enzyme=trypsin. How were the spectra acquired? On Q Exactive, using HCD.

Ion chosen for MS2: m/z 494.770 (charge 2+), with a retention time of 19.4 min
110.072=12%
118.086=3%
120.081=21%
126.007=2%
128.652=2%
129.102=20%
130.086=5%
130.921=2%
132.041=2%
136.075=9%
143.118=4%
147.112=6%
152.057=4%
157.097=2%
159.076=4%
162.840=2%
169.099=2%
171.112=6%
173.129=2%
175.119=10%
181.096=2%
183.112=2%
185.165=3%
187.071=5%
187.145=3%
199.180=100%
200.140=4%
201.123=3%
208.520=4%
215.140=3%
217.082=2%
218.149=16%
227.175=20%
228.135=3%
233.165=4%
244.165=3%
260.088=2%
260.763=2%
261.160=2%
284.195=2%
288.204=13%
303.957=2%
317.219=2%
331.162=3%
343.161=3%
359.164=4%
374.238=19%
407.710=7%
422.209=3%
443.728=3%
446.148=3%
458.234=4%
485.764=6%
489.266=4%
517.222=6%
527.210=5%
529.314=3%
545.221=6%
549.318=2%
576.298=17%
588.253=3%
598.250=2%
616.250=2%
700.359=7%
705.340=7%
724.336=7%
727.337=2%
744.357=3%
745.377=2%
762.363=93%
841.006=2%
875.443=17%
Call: LLGESDGVAK
Probability correct: 99%
Mods: none
Chemical formula: C42H73N11O16
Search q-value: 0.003
Specificity: one end was not made by the enzyme
Order not shown by the fragments: none
Peak labels: 147.112 (y1+), 218.149 (y2+), 317.219 (y3+), 374.238 (y4+), 489.266 (y5+), 576.298 (y6+), 705.340 (y7+), 762.363 (y8+), 875.443 (y9+), 227.175 (b2+), 284.195 (b3+), 129.102 (y1-H2O+), 130.086 (y1-NH3+), 200.140 (y2-H2O+), 201.123 (y2-NH3+), 744.357 (y8-H2O+), 199.180 (a2+), 485.764 (prec-H2O++), 143.118 (internal LG-CO), 157.097 (internal GV), 159.076 (internal GE-CO), 171.112 (internal LG), 187.071 (internal GE), 217.082 (internal ES), 228.135 (internal GVA), 260.088 (internal SDG), 343.161 (internal DGVA)